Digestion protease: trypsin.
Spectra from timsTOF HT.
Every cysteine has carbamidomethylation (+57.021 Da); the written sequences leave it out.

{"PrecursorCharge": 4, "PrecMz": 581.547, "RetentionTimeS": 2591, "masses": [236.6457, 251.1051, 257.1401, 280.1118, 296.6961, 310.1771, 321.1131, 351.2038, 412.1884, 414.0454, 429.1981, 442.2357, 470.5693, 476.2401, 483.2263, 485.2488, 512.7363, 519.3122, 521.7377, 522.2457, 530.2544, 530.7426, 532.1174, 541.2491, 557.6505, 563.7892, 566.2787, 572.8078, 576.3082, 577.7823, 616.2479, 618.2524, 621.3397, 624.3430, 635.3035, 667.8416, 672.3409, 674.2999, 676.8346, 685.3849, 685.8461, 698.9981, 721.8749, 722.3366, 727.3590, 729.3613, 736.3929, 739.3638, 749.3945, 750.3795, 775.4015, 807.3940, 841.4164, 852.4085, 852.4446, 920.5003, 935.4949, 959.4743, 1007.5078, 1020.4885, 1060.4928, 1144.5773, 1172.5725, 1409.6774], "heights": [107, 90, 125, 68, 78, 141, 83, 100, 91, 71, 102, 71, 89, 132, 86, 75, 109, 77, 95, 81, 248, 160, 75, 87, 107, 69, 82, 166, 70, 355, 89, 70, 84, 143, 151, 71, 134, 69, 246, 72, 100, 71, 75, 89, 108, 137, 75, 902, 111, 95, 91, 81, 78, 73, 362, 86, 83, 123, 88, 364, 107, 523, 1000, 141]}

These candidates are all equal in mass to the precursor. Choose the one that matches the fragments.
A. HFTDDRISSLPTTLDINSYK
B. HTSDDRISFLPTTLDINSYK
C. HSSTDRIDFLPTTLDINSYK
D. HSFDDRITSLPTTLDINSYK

The answer is A, HFTDDRISSLPTTLDINSYK.

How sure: 99%
Peak annotations: b10+ (1172.5725), y6+ (739.3638), a10+ (1144.5773), y7+ (852.4446), b10-H2O++ (577.7823), b9++ (530.2544), b12-H2O++ (676.8346), b11++ (635.3035), y5+ (624.3430), y2+ (310.1771), y19+++ (729.3613), a2+ (257.1401), b13-H2O++ (727.3590), b12++ (685.8461), b9-NH3++ (521.7377), b4++ (251.1051), y6-NH3+ (722.3366), b5+ (616.2479), b18++ (1007.5078), y8-H2O+ (935.4949), b15-H2O++ (841.4164), y17++++ (485.2488), y12-NH3++ (667.8416), y10++ (576.3082)